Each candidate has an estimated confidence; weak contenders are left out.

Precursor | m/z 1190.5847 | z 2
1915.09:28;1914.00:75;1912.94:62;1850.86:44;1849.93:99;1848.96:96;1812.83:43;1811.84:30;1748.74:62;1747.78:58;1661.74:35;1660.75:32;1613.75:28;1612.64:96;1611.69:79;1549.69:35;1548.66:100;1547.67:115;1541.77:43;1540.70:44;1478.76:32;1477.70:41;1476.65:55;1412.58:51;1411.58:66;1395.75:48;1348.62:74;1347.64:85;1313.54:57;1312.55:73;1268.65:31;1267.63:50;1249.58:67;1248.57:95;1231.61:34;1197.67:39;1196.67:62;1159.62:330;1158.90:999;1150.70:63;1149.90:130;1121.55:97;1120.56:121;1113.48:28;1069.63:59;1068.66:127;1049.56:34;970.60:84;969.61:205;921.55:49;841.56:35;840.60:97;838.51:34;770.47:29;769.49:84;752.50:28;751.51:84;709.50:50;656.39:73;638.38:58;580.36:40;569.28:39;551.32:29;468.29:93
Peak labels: b1 = 468.29, b2-H2O = 551.32, b2 = 569.28, y4 = 580.36, b3-H2O = 638.38, b3 = 656.39, y5 = 709.50, b4-H2O = 751.51, b4-H2O 13C = 752.50, b4 = 769.49, b4 13C = 770.47, y6 = 838.51, b5 = 840.60, b5 13C = 841.56, b6 = 969.61, b6 13C = 970.60, b7 = 1068.66, b7 13C = 1069.63, y8 = 1113.48, b8 = 1196.67, b8 13C = 1197.67, b9 = 1267.63, b9 13C = 1268.65, y10 = 1312.55, y10 13C = 1313.54, b10 = 1395.75, y11 = 1411.58, y11 13C = 1412.58, y12 = 1540.70, y12 13C = 1541.77, y13 = 1611.69, y13 13C = 1612.64, y15 = 1811.84
Ranked matches: {"(itraq8)-YTSIAEVQAQM(ox)EEEYLR": 0.99}
Modifications: an iTRAQ 8-plex tag on the N-terminus and oxidation on M11
Chemical formula: C96[13C]7H162N25[15N]O36S
Calculated monoisotopic mass: 2379.1571 Da
Precursor error: -0.9 ppm
Intensity explained: 39%
Bond coverage: 13 of 16
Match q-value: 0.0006
Source protein: Striatin-interacting protein 1 (Strip1, G3V8E2)
Precursor neutral mass: 2379.155 Da
Order taken from the database: E14-R17

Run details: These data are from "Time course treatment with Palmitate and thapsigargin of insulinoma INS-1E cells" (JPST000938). The analysed material came from Rattus rattus. Sample conditions: material: INS-1E insulinoma cells; strain: INS-1E. Protease: trypsin. Precursors were fragmented using CID; instrument: LTQ Orbitrap Velos. Fragments were measured at unit resolution, so match them within 0.5 m/z.